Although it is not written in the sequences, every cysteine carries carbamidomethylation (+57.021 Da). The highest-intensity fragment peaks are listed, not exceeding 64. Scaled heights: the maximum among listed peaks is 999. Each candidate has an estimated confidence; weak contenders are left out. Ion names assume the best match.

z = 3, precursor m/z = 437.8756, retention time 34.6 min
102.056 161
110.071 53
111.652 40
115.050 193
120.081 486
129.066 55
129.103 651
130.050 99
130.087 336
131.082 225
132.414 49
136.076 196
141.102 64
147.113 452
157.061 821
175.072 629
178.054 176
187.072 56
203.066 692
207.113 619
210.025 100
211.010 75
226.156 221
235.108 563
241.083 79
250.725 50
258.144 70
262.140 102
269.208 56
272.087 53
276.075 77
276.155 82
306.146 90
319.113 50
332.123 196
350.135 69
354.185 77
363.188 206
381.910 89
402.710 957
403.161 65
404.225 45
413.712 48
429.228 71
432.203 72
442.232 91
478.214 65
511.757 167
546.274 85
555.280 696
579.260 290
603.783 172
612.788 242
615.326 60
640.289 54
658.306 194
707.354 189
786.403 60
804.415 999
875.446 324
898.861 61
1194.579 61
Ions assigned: 147.113 -> y1 | 276.155 -> y2 | 363.188 -> y3 | 478.214 -> y4 | 579.260 -> y5 | 707.354 -> y6 | 354.185 -> y6++ | 804.415 -> y7 | 402.710 -> y7++ | 875.446 -> y8 | 511.757 -> y9++ | 555.280 -> y10++ | 612.788 -> y11++ | 203.066 -> b2 | 129.103 -> y1-H2O | 130.087 -> y1-NH3 | 258.144 -> y2-H2O | 786.403 -> y7-H2O | 429.228 -> y8-H2O++ | 546.274 -> y10-H2O++ | 603.783 -> y11-H2O++ | 272.087 -> b3-H2O | 175.072 -> a2 | 432.203 -> prec-NH3+++ | 207.113 -> SF-CO internal | 226.156 -> PK internal | 235.108 -> SF internal | 306.146 -> SFA internal | 332.123 -> DSF-H2O internal | 350.135 -> DSF internal | 442.232 -> PKTD internal | 658.306 -> PKTDSE internal | 102.056 -> Imm-E | 120.081 -> Imm-F
Candidate sequences:
- SDSFAPKTDSEK | 99%
Elemental formula: C55H86N14O23; Measured neutral mass: 1310.605 Da; Residues the ladder does not order: none

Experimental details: The origin of the sample is Homo sapiens. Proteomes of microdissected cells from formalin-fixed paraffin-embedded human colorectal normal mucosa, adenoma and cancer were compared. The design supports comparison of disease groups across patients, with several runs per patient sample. Experimental condition: material: colorectal tissue, microdissected cells (FFPE); clinical group: cancer. Digestion of the proteins employed trypsin. The fragments were produced by HCD.